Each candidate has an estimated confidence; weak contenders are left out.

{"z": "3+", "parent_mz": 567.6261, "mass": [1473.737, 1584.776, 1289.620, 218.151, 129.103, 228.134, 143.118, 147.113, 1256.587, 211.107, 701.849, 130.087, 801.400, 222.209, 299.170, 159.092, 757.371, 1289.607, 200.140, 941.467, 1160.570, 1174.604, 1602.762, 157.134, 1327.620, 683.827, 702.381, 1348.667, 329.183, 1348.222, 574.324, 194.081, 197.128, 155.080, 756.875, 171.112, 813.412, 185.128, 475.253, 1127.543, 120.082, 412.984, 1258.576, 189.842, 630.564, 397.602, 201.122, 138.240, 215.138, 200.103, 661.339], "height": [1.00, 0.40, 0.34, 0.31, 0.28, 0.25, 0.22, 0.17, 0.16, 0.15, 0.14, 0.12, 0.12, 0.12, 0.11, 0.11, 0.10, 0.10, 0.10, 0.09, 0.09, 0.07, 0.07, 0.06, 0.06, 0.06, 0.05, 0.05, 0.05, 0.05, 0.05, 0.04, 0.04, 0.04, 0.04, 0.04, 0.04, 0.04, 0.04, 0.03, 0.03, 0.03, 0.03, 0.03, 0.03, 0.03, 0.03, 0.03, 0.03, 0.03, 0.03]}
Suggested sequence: VQALEVERDQWEAK
Assignment confidence: 0.99
Also possible: none in contention
Formula: C74H117N21O25
Calculated monoisotopic mass: 1699.8529 Da
Error: +2.1 ppm
Matched intensity: 64%
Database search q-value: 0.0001
Protein's organism: Verticillium dahliae
Observed mass: 1699.856 Da
Order not shown by the fragments: V6-D9, Q10-E12
Fragment assignments: [(129.103, "y1-H2O"), (130.087, "y1-NH3"), (147.113, "y1"), (157.134, "int. AL-CO"), (159.092, "imm. W"), (185.128, "int. AL"), (200.103, "int. QA"), (200.140, "a2"), (201.122, "y2-NH3"), (211.107, "b2-NH3"), (218.151, "y2"), (228.134, "b2"), (299.170, "b3"), (329.183, "y3-H2O"), (661.339, "y5"), (701.849, "y11^2+"), (801.400, "y13^2+"), (1160.570, "y9"), (1289.607, "y10"), (1473.737, "y12"), (1584.776, "y13-NH3")]

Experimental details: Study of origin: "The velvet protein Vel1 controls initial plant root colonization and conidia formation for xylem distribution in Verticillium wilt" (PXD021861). The sample under study is from Verticillium dahliae JR2. Sample conditions: strain: JR2; material: mycelium; medium: potato dextrose medium; time: 72 h growth; extract: GFP-Trap affinity pull-down. Protease for the digest: trypsin. Acquisition instrument: Q Exactive HF. These are deconvoluted peaks, so an ion of higher charge, the precursor included, can appear at its 1+ m/z.